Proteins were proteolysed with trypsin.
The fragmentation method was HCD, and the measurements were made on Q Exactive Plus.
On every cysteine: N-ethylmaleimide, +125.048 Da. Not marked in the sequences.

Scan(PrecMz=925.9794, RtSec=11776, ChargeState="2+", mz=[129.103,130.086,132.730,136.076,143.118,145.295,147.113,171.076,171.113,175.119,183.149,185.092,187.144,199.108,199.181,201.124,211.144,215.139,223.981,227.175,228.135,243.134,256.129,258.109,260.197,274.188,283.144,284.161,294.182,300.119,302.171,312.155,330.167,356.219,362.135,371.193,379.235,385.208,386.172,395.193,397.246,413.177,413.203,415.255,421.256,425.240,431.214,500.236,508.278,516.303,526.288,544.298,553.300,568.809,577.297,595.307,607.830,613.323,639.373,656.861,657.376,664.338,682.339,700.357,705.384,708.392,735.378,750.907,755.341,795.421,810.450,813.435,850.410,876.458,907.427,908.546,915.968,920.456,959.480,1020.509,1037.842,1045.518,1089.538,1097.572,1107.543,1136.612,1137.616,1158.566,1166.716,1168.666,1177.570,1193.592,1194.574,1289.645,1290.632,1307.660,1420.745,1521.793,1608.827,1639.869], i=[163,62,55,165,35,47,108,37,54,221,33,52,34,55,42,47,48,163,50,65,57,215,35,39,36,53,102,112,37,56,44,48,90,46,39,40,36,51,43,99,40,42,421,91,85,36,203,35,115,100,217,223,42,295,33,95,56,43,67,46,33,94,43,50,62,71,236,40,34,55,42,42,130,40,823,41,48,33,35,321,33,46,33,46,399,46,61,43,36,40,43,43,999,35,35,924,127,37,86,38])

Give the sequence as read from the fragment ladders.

Charge 2+ and m/z 925.9794 put the neutral mass of the precursor at 1849.944 Da.

y series (read from the C-terminus; start 19.018, water plus a proton):
y1 175.119: +156.101 = R
y2 274.188: +99.069 = V
y3 421.256: +147.068 = F
y5 664.338: +243.082 = perhaps D + Q, or E + N, or G + W (order unknown)
y6 735.378: +71.040 = A
y7 850.410: +115.032 = D
y8 907.427: +57.017 = G
y9 1020.509: +113.082 = L/I
y10 1107.543: +87.034 = S
y11 1194.574: +87.031 = S
y12 1307.660: +113.086 = L/I
y13 1420.745: +113.085 = L/I
y14 1521.793: +101.048 = T
y15 1608.827: +87.034 = S
Interval from the last y ion to the full peptide (MH+): 242.12 = perhaps E + L/I, or K + N (order unknown)

Stepping through the b ions from the N-terminus, beginning from a proton (1.007):
b2 243.134: +242.127 = perhaps E + L/I, or K + N (order unknown)
b3 330.167: +87.033 = S
b4 431.214: +101.047 = T
b5 544.298: +113.084 = L/I
b6 657.376: +113.078 = L/I

Reading, N- to C-terminus: {242.127}STLLSSLGDA{243.082}FVR (unresolved stretches are given as masses). Leu and Ile weigh the same, so both are written L.

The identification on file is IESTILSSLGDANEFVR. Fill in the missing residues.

IE accounts for the 242.127 gap (calc. 242.127).
NE accounts for the 243.082 gap (calc. 243.086).
Total: 1849.942 Da calculated, 1849.944 Da from the precursor.

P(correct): 0.99
Ion assignments: internal-LG-28 at 143.118, internal-LG at 171.113, y1 at 175.119, internal-IL-28 at 199.181, internal-LS at 201.124, a2 at 215.139, internal-IL at 227.175, b2 at 243.134, y2 at 274.188, a3 at 302.171, b3-18 at 312.155, b3 at 330.167, b4-18 at 413.203, internal-STIL at 415.255, y3 at 421.256, b4 at 431.214, a5 at 516.303, b5-18 at 526.288, b5 at 544.298, b6-18 at 639.373, b6 at 657.376, y5 at 664.338, y6 at 735.378, b8-18 at 813.435, y7 at 850.410, y8 at 907.427, y9 at 1020.509, y10-18 at 1089.538, y10 at 1107.543, y11 at 1194.574, y12-18 at 1289.645, y12-17 at 1290.632, y12 at 1307.660, y13 at 1420.745, y14 at 1521.793, y15 at 1608.827